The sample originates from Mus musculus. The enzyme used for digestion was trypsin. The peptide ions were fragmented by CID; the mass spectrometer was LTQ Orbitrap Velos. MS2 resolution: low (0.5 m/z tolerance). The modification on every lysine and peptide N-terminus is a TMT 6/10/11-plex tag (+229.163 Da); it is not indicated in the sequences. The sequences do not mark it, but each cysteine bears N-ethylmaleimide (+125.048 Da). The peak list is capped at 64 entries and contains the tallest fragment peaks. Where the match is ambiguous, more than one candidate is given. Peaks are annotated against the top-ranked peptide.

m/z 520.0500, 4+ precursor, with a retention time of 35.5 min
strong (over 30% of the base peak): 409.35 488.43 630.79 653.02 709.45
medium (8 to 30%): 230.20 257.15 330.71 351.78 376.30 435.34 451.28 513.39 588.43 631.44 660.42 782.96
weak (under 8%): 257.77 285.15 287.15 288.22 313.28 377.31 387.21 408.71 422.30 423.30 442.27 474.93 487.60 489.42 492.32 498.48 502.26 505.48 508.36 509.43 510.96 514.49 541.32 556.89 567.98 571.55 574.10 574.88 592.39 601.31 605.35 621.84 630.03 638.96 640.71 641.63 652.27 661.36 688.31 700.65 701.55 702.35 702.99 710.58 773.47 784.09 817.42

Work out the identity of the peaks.
y2++ 257.15
y3++ 330.71
b2++ 351.78
y1 376.30
y1 isotope 377.31
b3++ 409.35
y2 513.39
y2 isotope 514.49
b6++ 588.43
y8++ 630.79
b7++ 653.02
y3 660.42
y3 isotope 661.36
b8++ 709.45
y4 773.47
b9++ 782.96
b3 817.42

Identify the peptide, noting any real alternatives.
KDDPNFEIFHK
ID confidence: 0.99

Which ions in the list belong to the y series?
y1, y2, y3, y4 and y8.

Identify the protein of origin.
Collagen alpha-1(XXVIII) chain (Col28a1, Q2UY11), residues 937 to 947.

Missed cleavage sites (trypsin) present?
1 missed, following K1.

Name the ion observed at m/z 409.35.
That's b3++ at m/z 409.35, in other words the first 3 residues (KDD), charge 2+.